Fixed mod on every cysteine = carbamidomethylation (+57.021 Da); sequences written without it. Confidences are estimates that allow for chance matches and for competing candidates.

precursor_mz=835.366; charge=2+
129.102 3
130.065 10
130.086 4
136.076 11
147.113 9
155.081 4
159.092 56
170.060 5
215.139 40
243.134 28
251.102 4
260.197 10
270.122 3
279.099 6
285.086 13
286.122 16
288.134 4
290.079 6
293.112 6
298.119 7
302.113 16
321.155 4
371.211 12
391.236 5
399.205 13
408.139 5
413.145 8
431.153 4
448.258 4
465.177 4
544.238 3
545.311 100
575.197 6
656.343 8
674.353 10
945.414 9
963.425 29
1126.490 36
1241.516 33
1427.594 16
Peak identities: 147.113 -> y1, 260.197 -> y2, 391.236 -> y3, 448.258 -> y4, 545.311 -> y5, 674.353 -> y6, 963.425 -> y8, 1126.490 -> y9, 1241.516 -> y10, 1427.594 -> y11, 243.134 -> b2, 544.238 -> b4, 129.102 -> y1-H2O, 130.086 -> y1-NH3, 656.343 -> y6-H2O, 945.414 -> y8-H2O, 215.139 -> a2, 155.081 -> internal PG, 251.102 -> internal DY-CO, 279.099 -> internal DY, 286.122 -> internal PGM, 290.079 -> internal EC, 293.112 -> internal YE, 302.113 -> internal WD, 399.205 -> internal PGMI, 408.139 -> internal DYE, 413.145 -> internal EWD-H2O, 431.153 -> internal EWD, 465.177 -> internal WDY, 136.076 -> immonium Y, 159.092 -> immonium W
Ranking:
  IEWDYECEPGMIK	firm, 99%
Molecular formula: C74H108N16O24S2; Share of listed intensity explained: 89%; Cleavages seen: 10 of 12; Precursor neutral mass: 1668.717 Da; Order not fixed by the main ion series: I1-E2, E6-C7

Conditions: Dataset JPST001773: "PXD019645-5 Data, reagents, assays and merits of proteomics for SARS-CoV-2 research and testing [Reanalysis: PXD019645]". Digestion was done with trypsin. The peptides were measured on Orbitrap Fusion Lumos.